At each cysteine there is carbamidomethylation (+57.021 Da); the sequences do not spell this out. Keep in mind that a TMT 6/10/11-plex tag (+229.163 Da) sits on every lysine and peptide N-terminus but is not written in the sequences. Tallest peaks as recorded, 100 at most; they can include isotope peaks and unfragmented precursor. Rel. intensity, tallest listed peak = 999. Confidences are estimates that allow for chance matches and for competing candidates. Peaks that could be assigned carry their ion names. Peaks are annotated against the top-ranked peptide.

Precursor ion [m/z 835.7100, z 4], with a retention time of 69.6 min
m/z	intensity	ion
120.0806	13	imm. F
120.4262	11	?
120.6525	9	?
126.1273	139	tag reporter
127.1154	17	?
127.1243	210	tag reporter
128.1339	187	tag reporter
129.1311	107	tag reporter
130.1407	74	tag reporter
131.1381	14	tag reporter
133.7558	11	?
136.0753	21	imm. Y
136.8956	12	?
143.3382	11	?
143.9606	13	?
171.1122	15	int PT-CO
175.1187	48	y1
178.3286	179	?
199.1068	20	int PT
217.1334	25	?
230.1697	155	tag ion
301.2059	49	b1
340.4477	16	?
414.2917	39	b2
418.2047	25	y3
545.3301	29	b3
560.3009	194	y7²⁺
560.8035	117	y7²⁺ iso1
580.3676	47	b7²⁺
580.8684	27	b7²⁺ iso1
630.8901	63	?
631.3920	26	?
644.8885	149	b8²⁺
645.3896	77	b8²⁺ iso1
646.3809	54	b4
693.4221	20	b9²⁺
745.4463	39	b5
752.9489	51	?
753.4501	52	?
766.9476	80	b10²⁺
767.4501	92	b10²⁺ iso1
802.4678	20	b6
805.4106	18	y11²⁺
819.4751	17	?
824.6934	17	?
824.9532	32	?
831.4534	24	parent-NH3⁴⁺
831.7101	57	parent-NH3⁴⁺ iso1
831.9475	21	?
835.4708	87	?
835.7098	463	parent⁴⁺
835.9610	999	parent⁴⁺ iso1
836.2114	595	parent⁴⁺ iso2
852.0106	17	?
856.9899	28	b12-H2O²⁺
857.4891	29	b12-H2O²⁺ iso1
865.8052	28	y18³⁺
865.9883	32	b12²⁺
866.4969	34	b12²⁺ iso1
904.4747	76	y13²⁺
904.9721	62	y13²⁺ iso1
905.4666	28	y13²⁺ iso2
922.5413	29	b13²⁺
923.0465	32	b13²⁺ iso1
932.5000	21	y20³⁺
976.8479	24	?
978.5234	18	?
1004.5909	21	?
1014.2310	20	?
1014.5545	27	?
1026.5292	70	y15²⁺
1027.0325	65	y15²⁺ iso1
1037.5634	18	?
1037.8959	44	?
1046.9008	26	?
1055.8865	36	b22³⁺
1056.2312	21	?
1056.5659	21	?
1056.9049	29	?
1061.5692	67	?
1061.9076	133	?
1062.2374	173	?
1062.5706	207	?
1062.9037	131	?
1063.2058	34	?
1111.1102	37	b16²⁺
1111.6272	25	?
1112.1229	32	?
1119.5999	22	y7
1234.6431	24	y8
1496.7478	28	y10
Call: ALMTVGKEPFPTIYVDSQKENER
Conf.: secure, 99%
Modified residues: only the fixed ones
Calculated mass: 3338.8153 Da
Precursor mass error: -1.3 ppm
Explained intensity: 74%
Protein match: Asparagine--tRNA ligase, cytoplasmic (NARS1, O43776)
Protein positions: 32-54
Stretches of unproven order: P11-T12, Y14-V15, S17-E20, N21-E22

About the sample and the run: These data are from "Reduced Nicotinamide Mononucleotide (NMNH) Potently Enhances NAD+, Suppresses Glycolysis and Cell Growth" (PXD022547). Sample: Homo sapiens. Recorded for this sample: material: cultured cells. Proteolysis: trypsin. Instrument: Orbitrap Fusion Lumos, HCD.